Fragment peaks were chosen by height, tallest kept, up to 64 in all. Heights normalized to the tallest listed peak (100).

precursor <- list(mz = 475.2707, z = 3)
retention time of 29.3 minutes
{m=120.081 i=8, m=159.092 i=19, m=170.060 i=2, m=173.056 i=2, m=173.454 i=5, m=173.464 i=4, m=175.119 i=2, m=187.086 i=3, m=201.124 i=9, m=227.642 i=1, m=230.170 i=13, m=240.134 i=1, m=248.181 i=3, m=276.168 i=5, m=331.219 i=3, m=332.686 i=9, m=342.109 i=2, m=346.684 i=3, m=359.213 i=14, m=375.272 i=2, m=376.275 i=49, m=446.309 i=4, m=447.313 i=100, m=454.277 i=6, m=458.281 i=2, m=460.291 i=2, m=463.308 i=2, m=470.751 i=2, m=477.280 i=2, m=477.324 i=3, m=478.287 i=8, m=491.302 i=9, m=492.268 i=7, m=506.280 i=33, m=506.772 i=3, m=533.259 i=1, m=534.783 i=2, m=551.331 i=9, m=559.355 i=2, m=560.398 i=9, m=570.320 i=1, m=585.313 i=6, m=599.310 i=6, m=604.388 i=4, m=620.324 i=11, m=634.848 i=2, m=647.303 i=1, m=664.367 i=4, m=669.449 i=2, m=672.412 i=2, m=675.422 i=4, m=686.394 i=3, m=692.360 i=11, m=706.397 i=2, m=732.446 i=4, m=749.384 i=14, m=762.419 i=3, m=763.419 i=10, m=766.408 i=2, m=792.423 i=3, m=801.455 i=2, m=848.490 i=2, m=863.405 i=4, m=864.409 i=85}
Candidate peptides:
- [TMT6plex]-EFWGDIAK[TMT6plex]	secure, 99%
PTMs: a TMT 6/10/11-plex tag on the N-terminus and a TMT 6/10/11-plex tag on K8 | Chemical formula: C62[13C]8H104N12[15N]2O17 | Theoretical neutral mass: 1422.7913 Da | Error: -0.7 ppm | Cleavages seen: 7 of 7 | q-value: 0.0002 | Source protein: Acetyl-coenzyme A synthetase, cytoplasmic (ACSS2, Q9NR19) | Location: 60-67 | Organism: Homo sapiens | Order taken from the database: none
Matched peaks: 120.08 (imm(F)); 159.09 (imm(W)); 173.06 (internal GD); 230.17 (intact tag); 331.22 (a1); 359.21 (b1); 376.28 (y1); 447.31 (y2); 478.29 (a2); 506.28 (b2); 560.40 (y3); 664.37 (a3); 675.42 (y4); 692.36 (b3); 732.45 (y5); 749.38 (b4); 864.41 (b5)

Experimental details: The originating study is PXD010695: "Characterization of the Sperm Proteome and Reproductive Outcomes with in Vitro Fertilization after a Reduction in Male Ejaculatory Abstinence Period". Organism of origin: Homo sapiens. Experimental condition: material: sperm from semen; clinical group: normal. Proteolysis was carried out with trypsin. Fragment spectra were generated by HCD and measured on Orbitrap Fusion.